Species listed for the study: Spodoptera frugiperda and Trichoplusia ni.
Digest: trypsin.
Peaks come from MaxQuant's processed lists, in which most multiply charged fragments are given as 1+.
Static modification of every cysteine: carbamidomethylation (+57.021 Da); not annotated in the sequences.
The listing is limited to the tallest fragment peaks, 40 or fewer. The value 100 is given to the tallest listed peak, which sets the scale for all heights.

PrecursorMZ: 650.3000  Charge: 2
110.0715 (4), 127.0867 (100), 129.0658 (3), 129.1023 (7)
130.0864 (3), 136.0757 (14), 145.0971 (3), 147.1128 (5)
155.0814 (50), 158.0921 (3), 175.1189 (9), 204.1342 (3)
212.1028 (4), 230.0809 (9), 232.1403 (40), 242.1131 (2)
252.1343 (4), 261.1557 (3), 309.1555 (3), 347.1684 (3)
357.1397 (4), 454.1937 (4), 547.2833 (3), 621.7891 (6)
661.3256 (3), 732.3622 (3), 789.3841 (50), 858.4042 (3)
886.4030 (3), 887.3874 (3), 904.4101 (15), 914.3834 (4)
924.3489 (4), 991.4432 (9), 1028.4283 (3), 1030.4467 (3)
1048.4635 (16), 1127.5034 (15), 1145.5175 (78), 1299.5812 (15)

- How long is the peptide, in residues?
  14 residues in total.

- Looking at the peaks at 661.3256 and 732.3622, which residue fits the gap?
  The peaks are 71.0366 apart, matching alanine (A) with residue mass 71.0371.

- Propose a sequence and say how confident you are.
  * GPPGSN[Deamidated]GANSIDGR	confident, 99%

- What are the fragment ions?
  175.1189	y1
232.1403	y2
347.1684	y3
547.2833	y5
661.3256	y6
732.3622	y7
789.3841	y8
904.4101	y9
991.4432	y10
1048.4635	y11
1145.5175	y12
621.7891	y13++
155.0814	b2
252.1343	b3
309.1555	b4
158.0921	y1-NH3
886.4030	y9-H2O
887.3874	y9-NH3
1030.4467	y11-H2O
1127.5034	y12-H2O
127.0867	a2
129.0658	int(GA)
242.1131	int(PGS)
357.1397	int(PGSN[Deamidated])
454.1937	int(PPGSN[Deamidated])

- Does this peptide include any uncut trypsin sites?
  There are none.